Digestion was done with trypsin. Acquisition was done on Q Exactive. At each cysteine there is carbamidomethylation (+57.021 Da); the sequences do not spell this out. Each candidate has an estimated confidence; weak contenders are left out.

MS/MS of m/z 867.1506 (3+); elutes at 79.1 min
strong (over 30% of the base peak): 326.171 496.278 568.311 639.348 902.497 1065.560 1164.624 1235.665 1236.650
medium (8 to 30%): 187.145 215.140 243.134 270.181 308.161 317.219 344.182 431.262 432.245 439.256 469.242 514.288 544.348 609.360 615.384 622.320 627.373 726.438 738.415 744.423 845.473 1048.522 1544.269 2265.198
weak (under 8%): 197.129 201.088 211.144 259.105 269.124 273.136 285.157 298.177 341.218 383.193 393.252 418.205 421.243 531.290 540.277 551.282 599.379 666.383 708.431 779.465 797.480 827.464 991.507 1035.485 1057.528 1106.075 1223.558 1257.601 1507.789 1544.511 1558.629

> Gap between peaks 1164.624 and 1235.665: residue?
A gap of 71.041 fits alanine (A), residue mass 71.037.

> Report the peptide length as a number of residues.
A total of 26 residues.

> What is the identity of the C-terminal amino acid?
The residue is lysine (K).

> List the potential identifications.
EITIGIVAPLSGNVAVYGTEALNGIK - almost certain, 99%

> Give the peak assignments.
201.088 -> int(EA), 211.144 -> int(PL), 215.140 -> a2, 243.134 -> b2, 259.105 -> int(SGN), 270.181 -> int(GIV), 285.157 -> int(NVA), 298.177 -> int(PLS), 317.219 -> y3, 326.171 -> b3-H2O, 341.218 -> int(GIVA), 344.182 -> b3, 431.262 -> y4, 439.256 -> b4-H2O, 469.242 -> int(PLSGN), 496.278 -> b5-H2O, 514.288 -> b5, 544.348 -> y5, 568.311 -> int(PLSGNV), 599.379 -> a6, 609.360 -> b6-H2O, 615.384 -> y6, 627.373 -> b6, 708.431 -> b7-H2O, 726.438 -> b7, 744.423 -> y7, 779.465 -> b8-H2O, 797.480 -> b8, 827.464 -> y8-H2O, 845.473 -> y8, 902.497 -> y9, 1065.560 -> y10, 1164.624 -> y11, 1235.665 -> y12, 2265.198 -> b23-H2O

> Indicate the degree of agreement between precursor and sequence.
m/z (calc) = 867.1496; error = +1.2 ppm.